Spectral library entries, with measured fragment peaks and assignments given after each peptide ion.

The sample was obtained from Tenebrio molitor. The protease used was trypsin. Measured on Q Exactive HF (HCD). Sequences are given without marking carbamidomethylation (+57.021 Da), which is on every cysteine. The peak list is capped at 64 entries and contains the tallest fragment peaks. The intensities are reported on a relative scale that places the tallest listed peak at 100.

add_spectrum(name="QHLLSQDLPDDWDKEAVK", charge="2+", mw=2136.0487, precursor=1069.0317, peak_list=[(110.07, 12.9, "immonium H"), (118.72, 10.9), (129.10, 19.1, "y1-H2O"), (136.08, 9.7), (138.06, 9.5), (147.11, 16.0, "y1"), (175.12, 10.0), (221.10, 10.3), (248.11, 25.4, "b2-H2O"), (249.10, 78.2, "b2-NH3"), (266.12, 48.3, "b2"), (302.57, 10.1), (317.22, 16.8, "y3"), (361.20, 16.6, "b3-H2O"), (362.18, 67.6, "b3-NH3"), (379.21, 56.6, "b3"), (414.20, 9.4), (428.25, 11.8, "y4-H2O"), (446.27, 12.1, "y4"), (474.28, 17.1, "b4-H2O"), (475.27, 27.4, "b4-NH3"), (492.29, 14.3, "b4"), (517.21, 26.1), (544.29, 12.8), (562.30, 14.4, "b5-NH3"), (574.36, 28.2, "y5"), (616.27, 11.2), (689.38, 18.3, "y6"), (757.32, 11.5, "int PDDWDK"), (804.40, 22.1, "b7-H2O"), (805.39, 47.8, "b7-NH3"), (822.41, 10.1, "b7"), (875.47, 27.7, "y7"), (917.48, 16.8, "b8-H2O"), (918.47, 30.6, "b8-NH3"), (935.50, 17.7, "b8"), (936.49, 12.6, "y16++"), (937.46, 10.1), (937.94, 10.8, "b16-NH3++"), (957.40, 14.7), (981.46, 13.8), (987.48, 11.1, "b17-NH3++"), (990.49, 18.8, "y8"), (1051.53, 19.0), (1056.46, 25.5), (1060.03, 42.2, "prec-H2O++"), (1060.52, 100.0, "prec-NH3++"), (1080.48, 10.9), (1137.54, 10.4), (1202.57, 67.8, "y10"), (1210.51, 11.0), (1244.60, 11.1, "b11-H2O"), (1315.67, 28.1, "y11"), (1316.65, 14.4), (1424.63, 25.3), (1425.61, 14.5), (1430.70, 15.9, "y12"), (1431.67, 13.4, "b12-NH3"), (1541.70, 10.2, "y13-NH3"), (1546.70, 10.2, "b13-NH3"), (1596.71, 17.0), (1645.78, 36.0, "y14"), (1758.87, 18.7, "y15"), (1872.96, 12.4)])
Reliability: very strong

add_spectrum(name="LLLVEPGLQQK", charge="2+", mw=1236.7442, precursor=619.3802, peak_list=[(110.07, 12.9), (120.08, 26.8), (126.05, 14.9), (129.10, 33.9, "y1-H2O"), (130.07, 14.6), (130.09, 9.9, "y1-NH3"), (132.08, 11.7), (136.08, 27.6), (143.12, 21.8), (147.11, 17.9, "y1"), (154.05, 20.2), (159.09, 12.7), (171.08, 15.7), (173.13, 38.5), (175.12, 25.3), (184.07, 15.7), (185.16, 23.5), (186.12, 8.8), (189.09, 56.7), (199.18, 66.9, "a2"), (201.12, 19.7), (213.16, 18.8), (216.11, 14.9), (217.08, 46.0), (227.18, 79.3, "b2"), (229.12, 12.2), (244.11, 20.5), (245.08, 12.3), (262.12, 8.5), (272.17, 25.2), (286.10, 14.6), (301.13, 33.7), (304.11, 9.3), (316.15, 9.1), (328.11, 8.9), (340.26, 22.8, "b3"), (342.20, 9.1, "int LVE"), (346.12, 10.9), (386.21, 12.5), (396.23, 11.5, "int PGLQ"), (403.21, 8.8), (411.72, 9.2), (473.28, 8.2), (508.30, 9.3), (593.34, 8.8), (598.38, 7.8), (636.36, 32.6), (670.39, 100.0, "y6"), (720.41, 15.3), (722.39, 8.3), (769.47, 14.4), (781.42, 27.8, "y7-H2O"), (799.43, 24.5, "y7"), (820.48, 7.9), (822.44, 57.6), (882.55, 15.4), (890.51, 8.3), (898.50, 19.7, "y8"), (938.46, 14.9), (992.54, 18.5), (995.64, 23.8), (1011.58, 18.7, "y9"), (1094.71, 9.9), (1195.75, 8.7)])
Reliability: very strong

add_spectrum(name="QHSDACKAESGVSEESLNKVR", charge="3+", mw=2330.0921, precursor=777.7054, peak_list=[(110.07, 14.6, "immonium H"), (120.08, 32.3), (129.10, 61.3), (130.09, 13.3), (136.08, 17.8), (138.06, 16.1), (147.11, 36.6), (159.08, 14.8), (175.12, 53.3, "y1"), (178.05, 46.6), (201.03, 31.3), (201.04, 31.1), (201.07, 95.4), (218.15, 12.2), (221.10, 11.9), (242.15, 12.1), (244.17, 16.7), (248.12, 22.3, "b2-H2O"), (248.16, 13.3), (249.10, 39.7, "b2-NH3"), (266.13, 14.4, "b2"), (294.18, 46.9), (302.58, 19.3), (315.17, 21.6, "int SLN"), (315.20, 40.7, "y5++"), (349.21, 13.1), (358.72, 12.5, "y6++"), (412.18, 12.2), (451.16, 12.4, "b4-NH3"), (453.73, 13.2), (459.25, 12.4), (512.74, 12.9), (592.27, 100.0), (613.28, 13.4), (613.77, 12.6), (615.26, 12.4), (626.78, 13.5, "b12-H2O++"), (627.28, 13.8, "b12-NH3++"), (632.30, 30.5), (652.85, 13.3, "y12++"), (694.29, 18.0), (694.80, 22.6), (716.44, 25.2, "y6"), (716.82, 15.8), (724.81, 12.1), (725.33, 71.0), (726.32, 15.8), (735.37, 33.2), (759.38, 17.3), (760.36, 19.3), (766.03, 17.0), (766.70, 12.2), (768.37, 19.0), (771.71, 36.2, "prec-H2O+++"), (772.03, 82.8, "prec-NH3+++"), (824.38, 12.4), (845.49, 26.8, "y7"), (974.53, 25.7, "y8"), (1033.49, 37.6, "y19++"), (1061.57, 59.7, "y9"), (1133.49, 14.9), (1156.49, 15.4), (1217.65, 12.0, "y11"), (1433.73, 15.6, "y13")])
Reliability: very strong